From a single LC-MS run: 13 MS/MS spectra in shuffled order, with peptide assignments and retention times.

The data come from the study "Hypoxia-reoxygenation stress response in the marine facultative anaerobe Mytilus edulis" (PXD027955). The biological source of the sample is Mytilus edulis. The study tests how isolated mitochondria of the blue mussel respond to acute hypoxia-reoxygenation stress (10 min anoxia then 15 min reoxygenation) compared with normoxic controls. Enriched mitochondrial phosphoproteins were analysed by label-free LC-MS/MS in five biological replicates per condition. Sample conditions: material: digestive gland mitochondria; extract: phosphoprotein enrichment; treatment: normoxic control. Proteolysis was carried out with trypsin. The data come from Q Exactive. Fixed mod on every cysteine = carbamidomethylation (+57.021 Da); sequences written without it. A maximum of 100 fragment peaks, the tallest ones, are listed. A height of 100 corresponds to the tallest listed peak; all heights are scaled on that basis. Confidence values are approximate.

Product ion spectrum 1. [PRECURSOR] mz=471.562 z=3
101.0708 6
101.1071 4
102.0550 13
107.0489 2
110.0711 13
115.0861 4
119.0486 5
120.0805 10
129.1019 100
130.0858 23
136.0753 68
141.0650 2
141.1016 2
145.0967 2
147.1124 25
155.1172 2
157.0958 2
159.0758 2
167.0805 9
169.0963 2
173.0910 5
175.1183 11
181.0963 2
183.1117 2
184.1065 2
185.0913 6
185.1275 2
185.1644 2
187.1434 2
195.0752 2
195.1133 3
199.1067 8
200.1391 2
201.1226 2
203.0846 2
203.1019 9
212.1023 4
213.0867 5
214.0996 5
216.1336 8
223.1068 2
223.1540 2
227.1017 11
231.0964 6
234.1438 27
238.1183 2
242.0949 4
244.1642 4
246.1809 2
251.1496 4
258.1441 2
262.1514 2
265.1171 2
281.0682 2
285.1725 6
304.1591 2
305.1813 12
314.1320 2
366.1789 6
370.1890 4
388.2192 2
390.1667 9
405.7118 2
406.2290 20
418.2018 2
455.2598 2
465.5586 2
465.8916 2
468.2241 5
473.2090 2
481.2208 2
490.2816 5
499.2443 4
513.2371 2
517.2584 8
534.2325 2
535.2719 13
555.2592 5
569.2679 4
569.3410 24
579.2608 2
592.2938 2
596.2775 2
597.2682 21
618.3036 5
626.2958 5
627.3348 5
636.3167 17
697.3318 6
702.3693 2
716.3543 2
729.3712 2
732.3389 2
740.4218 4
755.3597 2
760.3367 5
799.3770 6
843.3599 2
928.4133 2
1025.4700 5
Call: QMKPEYTETASK
Match confidence: near certain
Fragment annotation:
ion	m/z
y1 +K	147.1124
y2 +S	234.1438
y3 +A	305.1813
y4 +T	406.2290
y5 +E	535.2719
y6 +T	636.3167
y7 +Y	799.3770
y8 +E	928.4133
y9 +P	1025.4700
y9^2+	513.2371
y1-18	129.1019
y1-17	130.0858
y2-18	216.1336
y4-18	388.2192
y5-18	517.2584
y6-18	618.3036
b2-18	242.0949
b3-18	370.1890
b4-17	468.2241
b5-18	596.2775
b5-17	597.2682
b6-17	760.3367
a1	101.0708
precursor-18^3+	465.5586
precursor-17^3+	465.8916
int(AS-18)	141.0650
int(TA-28)	145.0967
int(AS)	159.0758
int(TA)	173.0910
int(PE-28)	199.1067
int(TE-28)	203.1019
int(TE-18)	213.0867
int(PE)	227.1017
int(TE)	231.0964
int(YT)	265.1171
int(PEY)	390.1667
imm K	101.1071
imm E	102.0550
imm Y	136.0753
Eluted at 22.5 min

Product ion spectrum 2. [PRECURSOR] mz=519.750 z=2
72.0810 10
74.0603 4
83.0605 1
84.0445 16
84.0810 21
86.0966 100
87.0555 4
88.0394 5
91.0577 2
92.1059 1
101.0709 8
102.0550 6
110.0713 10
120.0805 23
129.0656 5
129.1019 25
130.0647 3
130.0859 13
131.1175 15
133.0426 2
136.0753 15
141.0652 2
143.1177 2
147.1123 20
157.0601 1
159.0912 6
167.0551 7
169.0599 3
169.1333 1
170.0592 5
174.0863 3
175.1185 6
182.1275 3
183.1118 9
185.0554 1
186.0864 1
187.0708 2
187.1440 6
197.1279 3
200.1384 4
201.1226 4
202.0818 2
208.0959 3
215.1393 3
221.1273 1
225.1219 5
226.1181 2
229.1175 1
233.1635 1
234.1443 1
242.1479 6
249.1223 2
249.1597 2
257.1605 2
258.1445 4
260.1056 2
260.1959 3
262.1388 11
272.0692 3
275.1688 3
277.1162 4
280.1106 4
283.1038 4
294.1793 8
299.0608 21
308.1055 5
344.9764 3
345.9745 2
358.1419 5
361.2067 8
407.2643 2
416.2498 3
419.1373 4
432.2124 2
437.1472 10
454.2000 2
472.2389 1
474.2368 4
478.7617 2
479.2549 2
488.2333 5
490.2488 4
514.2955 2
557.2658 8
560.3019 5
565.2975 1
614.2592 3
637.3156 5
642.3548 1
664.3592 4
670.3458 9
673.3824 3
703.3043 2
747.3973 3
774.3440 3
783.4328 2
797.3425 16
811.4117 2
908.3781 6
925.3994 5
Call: IQCFEVDK
Match confidence: near certain
Fragment annotation:
ion	m/z
y1 +K	147.1123
y2 +D	262.1388
y3 +V	361.2067
y4 +E	490.2488
y5 +F	637.3156
y6 +C	797.3425
y7 +Q	925.3994
b2 +IQ	242.1479
y1-18	129.1019
y1-17	130.0859
y4-18	472.2389
y7-17	908.3781
y7-18^2+	454.2000
b2-17	225.1219
int(CFE-18)	419.1373
int(CFE)	437.1472
imm V	72.0810
imm E-18	84.0445
imm K-17	84.0810
imm L/I	86.0966
imm D	88.0394
imm Q	101.0709
imm E	102.0550
imm F	120.0805
imm C(cam)	133.0426
Eluted at 52.1 min

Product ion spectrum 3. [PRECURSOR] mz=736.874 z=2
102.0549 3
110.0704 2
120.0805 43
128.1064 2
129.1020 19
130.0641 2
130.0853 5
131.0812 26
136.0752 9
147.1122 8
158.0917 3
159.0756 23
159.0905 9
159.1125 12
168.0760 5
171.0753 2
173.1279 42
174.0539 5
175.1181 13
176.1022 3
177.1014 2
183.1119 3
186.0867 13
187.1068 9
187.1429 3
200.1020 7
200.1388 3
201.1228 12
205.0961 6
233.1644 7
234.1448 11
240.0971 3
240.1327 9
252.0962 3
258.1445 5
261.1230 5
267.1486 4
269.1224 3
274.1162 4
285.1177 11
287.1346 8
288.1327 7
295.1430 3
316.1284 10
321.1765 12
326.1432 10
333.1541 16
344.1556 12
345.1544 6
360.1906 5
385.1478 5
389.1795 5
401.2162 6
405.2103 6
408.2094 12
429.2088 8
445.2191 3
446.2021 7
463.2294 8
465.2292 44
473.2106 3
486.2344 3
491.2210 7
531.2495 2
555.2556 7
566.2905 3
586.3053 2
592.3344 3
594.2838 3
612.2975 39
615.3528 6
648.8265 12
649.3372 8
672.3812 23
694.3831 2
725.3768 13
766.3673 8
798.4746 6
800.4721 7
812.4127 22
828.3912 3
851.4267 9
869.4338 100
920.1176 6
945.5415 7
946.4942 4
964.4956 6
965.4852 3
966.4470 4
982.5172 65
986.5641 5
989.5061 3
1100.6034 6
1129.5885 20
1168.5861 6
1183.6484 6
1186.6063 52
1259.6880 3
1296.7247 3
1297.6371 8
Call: SAQGFLGSLFGSSSK
Match confidence: near certain
Fragment annotation:
ion	m/z
y1 +K	147.1122
y2 +S	234.1448
y3 +S	321.1765
y4 +S	408.2094
y5 +G	465.2292
y6 +F	612.2975
y7 +L	725.3768
y8 +S	812.4127
y9 +G	869.4338
y10 +L	982.5172
y11 +F	1129.5885
y12 +G	1186.6063
b2 +SA	159.0756
b3 +Q	287.1346
b4 +G	344.1556
b5 +F	491.2210
y1-18	129.1020
y1-17	130.0853
y6-18	594.2838
y9-18	851.4267
y10-17	965.4852
y12-18	1168.5861
y13-17	1297.6371
y13-18^2+	648.8265
b3-18	269.1224
b4-18	326.1432
b5-18	473.2106
a2	131.0812
a5	463.2294
int(QG-28)	158.0917
int(SL-28)	173.1279
int(GF-28)	177.1014
int(SL-18)	183.1119
int(QG)	186.0867
int(AQ)	200.1020
int(SL)	201.1228
int(GF)	205.0961
int(LGS-18)	240.1327
int(LGS)	258.1445
int(QGF)	333.1541
int(FLGS)	405.2103
imm F	120.0805
Eluted at 117.3 min

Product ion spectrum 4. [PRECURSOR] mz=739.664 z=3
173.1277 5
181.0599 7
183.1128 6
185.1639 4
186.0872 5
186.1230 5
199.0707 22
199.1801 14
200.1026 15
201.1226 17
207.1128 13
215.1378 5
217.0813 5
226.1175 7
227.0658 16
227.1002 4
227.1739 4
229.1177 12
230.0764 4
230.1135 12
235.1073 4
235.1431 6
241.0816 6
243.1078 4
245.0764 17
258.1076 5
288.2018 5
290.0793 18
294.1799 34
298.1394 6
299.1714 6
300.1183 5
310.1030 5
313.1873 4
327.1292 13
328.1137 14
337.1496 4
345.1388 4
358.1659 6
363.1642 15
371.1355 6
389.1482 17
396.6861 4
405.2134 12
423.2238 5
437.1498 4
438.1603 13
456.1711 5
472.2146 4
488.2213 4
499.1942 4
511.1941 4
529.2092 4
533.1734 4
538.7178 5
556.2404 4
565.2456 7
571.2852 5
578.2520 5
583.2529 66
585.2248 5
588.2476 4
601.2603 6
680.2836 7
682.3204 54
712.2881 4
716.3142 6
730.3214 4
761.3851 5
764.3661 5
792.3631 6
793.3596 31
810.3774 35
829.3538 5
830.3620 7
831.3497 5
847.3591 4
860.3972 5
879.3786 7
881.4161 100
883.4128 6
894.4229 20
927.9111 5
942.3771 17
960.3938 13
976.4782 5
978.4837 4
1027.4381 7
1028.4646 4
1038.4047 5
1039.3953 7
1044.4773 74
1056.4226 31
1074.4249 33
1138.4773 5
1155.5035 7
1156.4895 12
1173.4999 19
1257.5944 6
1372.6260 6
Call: EDTQENKDNVYAQVCEFK
Match confidence: near certain
Fragment annotation:
ion	m/z
y2 +FK	294.1799
y3 +E	423.2238
y4 +C	583.2529
y5 +V	682.3204
y6 +Q	810.3774
y7 +A	881.4161
y8 +Y	1044.4773
y10 +NV	1257.5944
y11 +D	1372.6260
b2 +ED	245.0764
b8	960.3938
b9 +N	1074.4249
b10 +V	1173.4999
y3-18	405.2134
y4-18	565.2456
y6-18	792.3631
y6-17	793.3596
y6-18^2+	396.6861
y15-17^2+	927.9111
b2-18	227.0658
b3-18	328.1137
b4-18	456.1711
b8-18	942.3771
b9-18	1056.4226
b9-17^2+	529.2092
b10-18^2+	578.2520
a2	217.0813
int(AQ)	200.1026
int(YA-28)	207.1128
int(DN)	230.0764
int(TQ)	230.1135
int(YA)	235.1073
int(QE)	258.1076
int(CE)	290.0793
int(AQV)	299.1714
int(DTQ-18)	327.1292
int(DTQ)	345.1388
int(YAQ)	363.1642
int(VCE-18)	371.1355
int(VCE)	389.1482
int(CEF)	437.1498
int(NKDN)	472.2146
Eluted at 77.5 min

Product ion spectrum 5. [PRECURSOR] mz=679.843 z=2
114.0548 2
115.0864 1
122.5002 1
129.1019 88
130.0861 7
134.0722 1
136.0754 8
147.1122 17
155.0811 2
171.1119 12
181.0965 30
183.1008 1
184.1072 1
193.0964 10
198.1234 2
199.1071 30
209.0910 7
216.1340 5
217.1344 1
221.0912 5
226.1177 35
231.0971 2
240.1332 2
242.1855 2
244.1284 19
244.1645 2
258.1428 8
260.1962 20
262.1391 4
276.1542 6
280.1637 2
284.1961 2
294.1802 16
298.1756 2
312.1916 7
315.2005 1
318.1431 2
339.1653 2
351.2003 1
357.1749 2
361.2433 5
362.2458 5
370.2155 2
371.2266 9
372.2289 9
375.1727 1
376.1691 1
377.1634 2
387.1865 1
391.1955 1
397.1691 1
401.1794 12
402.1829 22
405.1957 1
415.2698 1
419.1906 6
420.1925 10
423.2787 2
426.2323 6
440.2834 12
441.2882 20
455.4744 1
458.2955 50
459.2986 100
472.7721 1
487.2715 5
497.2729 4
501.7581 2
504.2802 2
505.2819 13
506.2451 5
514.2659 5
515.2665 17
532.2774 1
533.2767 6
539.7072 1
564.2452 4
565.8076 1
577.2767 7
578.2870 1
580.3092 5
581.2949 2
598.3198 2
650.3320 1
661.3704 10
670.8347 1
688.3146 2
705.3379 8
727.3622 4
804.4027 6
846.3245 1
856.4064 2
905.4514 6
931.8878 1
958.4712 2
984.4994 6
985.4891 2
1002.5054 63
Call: [Acetyl]-ADKPTVQATEEK
Match confidence: near certain
Fragment annotation:
ion	m/z
y1 +K	147.1122
y2 +E	276.1542
y3 +E	405.1957
y4 +T	506.2451
y5 +A	577.2767
y6 +Q	705.3379
y7 +V	804.4027
y8 +T	905.4514
y9 +P	1002.5054
y9^2+	501.7581
y10^2+ +K	565.8076
b1 +[Acetyl]-A	114.0548
b3 +DK	357.1749
y1-18	129.1019
y1-17	130.0861
y2-18	258.1428
y3-18	387.1865
y6-17	688.3146
y9-18	984.4994
y9-17	985.4891
b3-18	339.1653
precursor-18^2+	670.8347
Eluted at 30.9 min

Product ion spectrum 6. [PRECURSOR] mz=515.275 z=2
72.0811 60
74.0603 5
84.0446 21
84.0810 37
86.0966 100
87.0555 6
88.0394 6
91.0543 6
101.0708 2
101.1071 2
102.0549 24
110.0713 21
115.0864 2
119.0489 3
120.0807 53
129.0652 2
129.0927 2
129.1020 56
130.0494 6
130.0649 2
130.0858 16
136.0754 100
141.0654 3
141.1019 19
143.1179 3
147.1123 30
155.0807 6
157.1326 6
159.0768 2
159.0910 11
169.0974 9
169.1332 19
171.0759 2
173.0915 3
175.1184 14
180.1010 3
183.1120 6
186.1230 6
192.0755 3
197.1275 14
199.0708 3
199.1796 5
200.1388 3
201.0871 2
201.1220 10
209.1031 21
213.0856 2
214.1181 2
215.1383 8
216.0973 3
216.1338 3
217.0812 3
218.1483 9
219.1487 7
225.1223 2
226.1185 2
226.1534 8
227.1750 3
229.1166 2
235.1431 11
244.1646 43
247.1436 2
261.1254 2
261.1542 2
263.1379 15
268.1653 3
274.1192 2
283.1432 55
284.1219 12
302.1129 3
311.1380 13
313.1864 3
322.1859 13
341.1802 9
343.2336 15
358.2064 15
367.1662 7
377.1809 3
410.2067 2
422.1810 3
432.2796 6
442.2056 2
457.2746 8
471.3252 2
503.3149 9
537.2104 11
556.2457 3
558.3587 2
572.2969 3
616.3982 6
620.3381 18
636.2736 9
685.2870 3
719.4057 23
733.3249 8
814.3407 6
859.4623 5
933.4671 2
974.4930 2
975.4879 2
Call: YFVYVNPK
Match confidence: near certain
Fragment annotation:
ion	m/z
y1 +K	147.1123
y2 +P	244.1646
y3 +N	358.2064
y4 +V	457.2746
y5 +Y	620.3381
y6 +V	719.4057
b2 +YF	311.1380
b3 +V	410.2067
y1-18	129.1020
y1-17	130.0858
y2-18	226.1534
y3-17	341.1802
a2	283.1432
int(YVN)	377.1809
imm V	72.0811
imm K-17	84.0810
imm N	87.0555
imm K	101.1071
imm F	120.0807
imm Y	136.0754
Eluted at 63.9 min

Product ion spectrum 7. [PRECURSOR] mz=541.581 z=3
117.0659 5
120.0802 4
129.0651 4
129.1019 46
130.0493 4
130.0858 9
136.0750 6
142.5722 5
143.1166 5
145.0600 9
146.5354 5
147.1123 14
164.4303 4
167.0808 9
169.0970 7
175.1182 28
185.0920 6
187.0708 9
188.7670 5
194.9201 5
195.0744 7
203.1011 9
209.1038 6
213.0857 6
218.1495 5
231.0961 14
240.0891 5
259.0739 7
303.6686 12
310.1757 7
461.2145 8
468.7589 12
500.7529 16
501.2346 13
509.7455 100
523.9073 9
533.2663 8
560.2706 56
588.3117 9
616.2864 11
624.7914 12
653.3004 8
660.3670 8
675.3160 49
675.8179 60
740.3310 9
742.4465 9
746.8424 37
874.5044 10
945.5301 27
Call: SGETETPAEDTSSRR
Match confidence: near certain
Fragment annotation:
ion	m/z
y1 +R	175.1182
y5^2+	303.6686
y9^2+	509.7455
y10^2+ +T	560.2706
y11^2+ +E	624.7914
y12^2+ +T	675.3160
b2 +SG	145.0600
y9-17^2+	501.2346
a2	117.0659
int(PA)	169.0970
int(GE)	187.0708
int(ET-28)	203.1011
int(ET-18)	213.0857
int(ET)	231.0961
y12^2+ isotope	675.8179
Eluted at 17.4 min

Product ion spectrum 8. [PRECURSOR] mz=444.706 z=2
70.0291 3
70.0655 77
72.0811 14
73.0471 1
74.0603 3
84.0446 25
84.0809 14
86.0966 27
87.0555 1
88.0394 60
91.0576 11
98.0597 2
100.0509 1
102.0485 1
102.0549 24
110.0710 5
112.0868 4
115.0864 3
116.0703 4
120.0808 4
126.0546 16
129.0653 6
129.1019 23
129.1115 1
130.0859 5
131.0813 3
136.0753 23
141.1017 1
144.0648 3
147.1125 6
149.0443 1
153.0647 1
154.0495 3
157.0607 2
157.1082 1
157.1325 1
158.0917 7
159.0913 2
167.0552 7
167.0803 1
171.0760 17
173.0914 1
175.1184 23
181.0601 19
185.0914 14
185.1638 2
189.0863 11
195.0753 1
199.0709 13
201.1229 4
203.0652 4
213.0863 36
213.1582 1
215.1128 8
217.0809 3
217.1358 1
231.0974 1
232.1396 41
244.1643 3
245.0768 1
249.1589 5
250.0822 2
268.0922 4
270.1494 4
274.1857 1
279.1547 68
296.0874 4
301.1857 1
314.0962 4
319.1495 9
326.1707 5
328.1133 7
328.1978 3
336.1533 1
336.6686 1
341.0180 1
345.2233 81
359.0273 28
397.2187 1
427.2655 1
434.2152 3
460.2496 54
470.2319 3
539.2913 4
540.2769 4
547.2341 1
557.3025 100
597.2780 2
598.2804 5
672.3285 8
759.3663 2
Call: ESDPDLGR
Match confidence: near certain
Fragment annotation:
ion	m/z
y1 +R	175.1184
y2 +G	232.1396
y3 +L	345.2233
y4 +D	460.2496
y5 +P	557.3025
y5^2+	279.1547
y6 +D	672.3285
y6^2+	336.6686
y7 +S	759.3663
b2 +ES	217.0809
y1-18	157.1082
y1-17	158.0917
y2-17	215.1128
y3-17	328.1978
y5-18	539.2913
y5-17	540.2769
y5-18^2+	270.1494
b2-18	199.0709
b3-18	314.0962
a1	102.0549
a2	189.0863
int(DP-28)	185.0914
int(SD)	203.0652
int(DP)	213.0863
int(PDL)	326.1707
int(DPD)	328.1133
imm P	70.0655
imm E-18	84.0446
imm L/I	86.0966
imm D	88.0394
imm R-17	112.0868
imm R	129.1115
Eluted at 25.1 min

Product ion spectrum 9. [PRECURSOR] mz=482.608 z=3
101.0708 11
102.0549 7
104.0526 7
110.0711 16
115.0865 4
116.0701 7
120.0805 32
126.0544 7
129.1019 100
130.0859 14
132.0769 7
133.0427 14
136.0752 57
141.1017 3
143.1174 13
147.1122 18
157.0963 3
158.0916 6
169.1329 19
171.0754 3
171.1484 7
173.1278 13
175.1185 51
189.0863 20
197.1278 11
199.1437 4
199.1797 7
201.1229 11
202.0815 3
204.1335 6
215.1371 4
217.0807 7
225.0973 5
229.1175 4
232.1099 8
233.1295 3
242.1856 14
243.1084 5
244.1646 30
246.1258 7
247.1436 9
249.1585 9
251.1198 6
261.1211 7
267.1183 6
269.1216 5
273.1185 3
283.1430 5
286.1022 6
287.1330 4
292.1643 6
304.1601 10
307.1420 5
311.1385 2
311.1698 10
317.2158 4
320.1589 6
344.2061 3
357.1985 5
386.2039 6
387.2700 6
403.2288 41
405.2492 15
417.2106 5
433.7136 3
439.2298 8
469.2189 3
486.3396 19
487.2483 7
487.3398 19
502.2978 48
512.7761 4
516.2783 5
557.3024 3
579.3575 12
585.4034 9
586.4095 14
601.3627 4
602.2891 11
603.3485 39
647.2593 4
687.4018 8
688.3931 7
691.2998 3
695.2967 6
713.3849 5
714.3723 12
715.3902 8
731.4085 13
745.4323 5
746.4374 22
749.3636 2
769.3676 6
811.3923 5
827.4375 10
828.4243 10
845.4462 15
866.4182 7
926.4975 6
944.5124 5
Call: LKYPVNQTVVER
Match confidence: near certain
Fragment annotation:
ion	m/z
y1 +R	175.1185
y2 +E	304.1601
y3 +V	403.2288
y5 +TV	603.3485
y6 +Q	731.4085
y7 +N	845.4462
b2 +LK	242.1856
b3 +Y	405.2492
b4 +P	502.2978
b5 +V	601.3627
b8 +NQT	944.5124
y1-17	158.0916
y2-17	287.1330
y3-17	386.2039
y6-18	713.3849
y6-17	714.3723
y6-18^2+	357.1985
y7-18	827.4375
y7-17	828.4243
y9-17^2+	512.7761
b8-18	926.4975
int(PVN)	311.1698
int(PVNQ)	439.2298
imm Q	101.0708
imm E	102.0549
imm Y	136.0752
Eluted at 48.8 min

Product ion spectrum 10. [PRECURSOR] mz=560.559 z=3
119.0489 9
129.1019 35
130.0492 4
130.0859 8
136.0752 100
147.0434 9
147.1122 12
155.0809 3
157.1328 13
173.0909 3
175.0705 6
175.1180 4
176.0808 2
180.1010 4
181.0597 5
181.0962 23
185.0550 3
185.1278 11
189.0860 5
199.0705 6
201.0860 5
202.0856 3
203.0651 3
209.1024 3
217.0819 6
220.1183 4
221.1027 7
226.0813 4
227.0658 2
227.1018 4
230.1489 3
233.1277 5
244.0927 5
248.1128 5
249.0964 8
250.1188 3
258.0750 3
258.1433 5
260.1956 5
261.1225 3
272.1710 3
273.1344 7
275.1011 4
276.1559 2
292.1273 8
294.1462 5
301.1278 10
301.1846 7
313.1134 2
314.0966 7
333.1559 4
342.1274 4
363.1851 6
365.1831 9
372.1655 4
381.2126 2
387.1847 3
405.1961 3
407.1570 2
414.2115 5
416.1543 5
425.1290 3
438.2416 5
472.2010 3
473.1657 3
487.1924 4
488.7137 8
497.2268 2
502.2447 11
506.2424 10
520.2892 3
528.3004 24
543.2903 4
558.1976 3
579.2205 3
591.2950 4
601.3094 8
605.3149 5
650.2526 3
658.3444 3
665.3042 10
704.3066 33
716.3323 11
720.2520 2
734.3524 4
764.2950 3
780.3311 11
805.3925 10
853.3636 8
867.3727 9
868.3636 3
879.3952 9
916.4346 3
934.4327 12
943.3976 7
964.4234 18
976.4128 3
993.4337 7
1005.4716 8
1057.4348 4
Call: YQDSENYDYHAM[Oxidation]K
Match confidence: near certain
Fragment annotation:
ion	m/z
y1 +K	147.1122
y2 +M[Oxidation]	294.1462
y3 +A	365.1831
y4 +H	502.2447
y5 +Y	665.3042
y5^2+	333.1559
y6 +D	780.3311
y7 +Y	943.3976
y7^2+	472.2010
y8 +N	1057.4348
b2 +YQ	292.1273
b3 +D	407.1570
y1-18	129.1019
y1-17	130.0859
y2-64	230.1489
y3-64	301.1846
y4-64	438.2416
y5-64	601.3094
y6-64	716.3323
y7-64	879.3952
y8-64	993.4337
b2-17	275.1011
int(YHA)	372.1655
int(DYH)	416.1543
int(DYHA)	487.1924
int(YDYH)	579.2205
imm Y	136.0752
Eluted at 35.7 min

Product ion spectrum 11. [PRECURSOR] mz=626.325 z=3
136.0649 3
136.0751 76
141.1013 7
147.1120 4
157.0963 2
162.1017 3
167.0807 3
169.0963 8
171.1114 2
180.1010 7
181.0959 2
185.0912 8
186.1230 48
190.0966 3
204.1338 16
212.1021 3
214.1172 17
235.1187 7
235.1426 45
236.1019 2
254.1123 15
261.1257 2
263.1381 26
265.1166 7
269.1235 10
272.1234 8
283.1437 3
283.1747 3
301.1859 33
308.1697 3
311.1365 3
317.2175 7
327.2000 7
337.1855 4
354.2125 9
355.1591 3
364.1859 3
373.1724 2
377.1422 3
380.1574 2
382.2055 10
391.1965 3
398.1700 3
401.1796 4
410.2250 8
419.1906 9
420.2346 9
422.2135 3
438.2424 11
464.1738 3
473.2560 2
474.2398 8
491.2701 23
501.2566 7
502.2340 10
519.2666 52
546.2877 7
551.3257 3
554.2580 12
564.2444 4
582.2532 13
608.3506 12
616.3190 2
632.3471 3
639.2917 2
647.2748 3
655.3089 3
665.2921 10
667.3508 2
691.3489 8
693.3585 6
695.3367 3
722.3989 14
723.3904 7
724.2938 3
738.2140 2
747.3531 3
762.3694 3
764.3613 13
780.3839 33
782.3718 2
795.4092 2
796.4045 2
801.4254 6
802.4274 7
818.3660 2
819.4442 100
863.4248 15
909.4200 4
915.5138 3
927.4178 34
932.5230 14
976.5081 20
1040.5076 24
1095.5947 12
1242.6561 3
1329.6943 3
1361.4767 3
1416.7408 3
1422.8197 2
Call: VYTPSSFYIPNGLHPGK
Match confidence: near certain
Fragment annotation:
ion	m/z
y1 +K	147.1120
y2 +G	204.1338
y3 +P	301.1859
y4 +H	438.2424
y5 +L	551.3257
y6 +G	608.3506
y7 +N	722.3989
y8 +P	819.4442
y8^2+	410.2250
y9 +I	932.5230
y10 +Y	1095.5947
y11 +F	1242.6561
y12 +S	1329.6943
y13 +S	1416.7408
b2 +VY	263.1381
b3 +T	364.1859
b7	782.3718
y2-18	186.1230
y3-18	283.1747
y4-18	420.2346
y8-17	802.4274
y9-17	915.5138
b7-18	764.3613
b8-18	927.4178
b9-18	1040.5076
b14-17^2+	780.3839
a2	235.1426
int(PS-28)	157.0963
int(PS-18)	167.0807
int(GL)	171.1114
int(PS)	185.0912
int(PN)	212.1021
int(HP)	235.1187
int(PSS-18)	254.1123
int(YT)	265.1166
int(PNG)	269.1235
int(PSS)	272.1234
int(FY-28)	283.1437
int(GLH)	308.1697
int(FY)	311.1365
int(TPSS)	373.1724
int(SFY-18)	380.1574
int(IPNG)	382.2055
int(SFY)	398.1700
int(PSSF)	419.1906
int(NGLH)	422.2135
int(PNGLH)	519.2666
int(PSSFY)	582.2532
int(PNGLHP)	616.3190
int(PSSFYI)	695.3367
imm Y	136.0751
Eluted at 86.7 min

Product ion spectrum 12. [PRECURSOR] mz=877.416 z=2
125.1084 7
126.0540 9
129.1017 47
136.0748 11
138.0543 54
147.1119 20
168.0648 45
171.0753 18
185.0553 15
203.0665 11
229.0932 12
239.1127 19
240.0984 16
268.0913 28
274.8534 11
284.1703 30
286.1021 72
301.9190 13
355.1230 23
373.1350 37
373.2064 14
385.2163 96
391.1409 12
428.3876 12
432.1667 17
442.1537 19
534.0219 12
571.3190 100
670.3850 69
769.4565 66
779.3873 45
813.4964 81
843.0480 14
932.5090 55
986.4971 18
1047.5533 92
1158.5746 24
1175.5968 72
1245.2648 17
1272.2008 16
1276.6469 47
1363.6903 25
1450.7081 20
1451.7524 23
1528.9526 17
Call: DSTSSTQDYVVSVTHK
Match confidence: near certain
Fragment annotation:
ion	m/z
y1 +K	147.1119
y2 +H	284.1703
y3 +T	385.2163
y5 +SV	571.3190
y6 +V	670.3850
y7 +V	769.4565
y8 +Y	932.5090
y9 +D	1047.5533
y10 +Q	1175.5968
y11 +T	1276.6469
y12 +S	1363.6903
y13 +S	1450.7081
b2 +DS	203.0665
b4 +TS	391.1409
y1-18	129.1017
y10-17	1158.5746
b2-18	185.0553
b3-18	286.1021
b4-18	373.1350
int(TH)	239.1127
imm Y	136.0748
Eluted at 64.2 min

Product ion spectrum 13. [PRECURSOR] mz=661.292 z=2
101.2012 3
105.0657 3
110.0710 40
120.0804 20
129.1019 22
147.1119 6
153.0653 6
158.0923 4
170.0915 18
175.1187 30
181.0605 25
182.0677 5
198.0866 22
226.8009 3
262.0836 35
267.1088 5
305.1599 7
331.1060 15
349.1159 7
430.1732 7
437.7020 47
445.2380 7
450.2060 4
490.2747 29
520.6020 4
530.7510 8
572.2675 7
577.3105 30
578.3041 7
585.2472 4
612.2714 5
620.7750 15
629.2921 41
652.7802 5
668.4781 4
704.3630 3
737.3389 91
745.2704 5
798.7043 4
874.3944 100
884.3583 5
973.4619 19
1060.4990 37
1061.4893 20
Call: NM[Oxidation]SVHCSPAFR
Match confidence: near certain
Fragment annotation:
ion	m/z
y1 +R	175.1187
y4 +PAF	490.2747
y5 +S	577.3105
y6 +C	737.3389
y7 +H	874.3944
y7^2+	437.7020
y8 +V	973.4619
y9 +S	1060.4990
y9^2+	530.7510
b2 +NM[Oxidation]	262.0836
b3 +S	349.1159
b5 +VH	585.2472
b6 +C	745.2704
y1-17	158.0923
y2-17	305.1599
b2-64	198.0866
b3-18	331.1060
b4-18	430.1732
precursor-64^2+	629.2921
precursor-17^2+	652.7802
imm H	110.0710
imm F	120.0804
Eluted at 23.3 min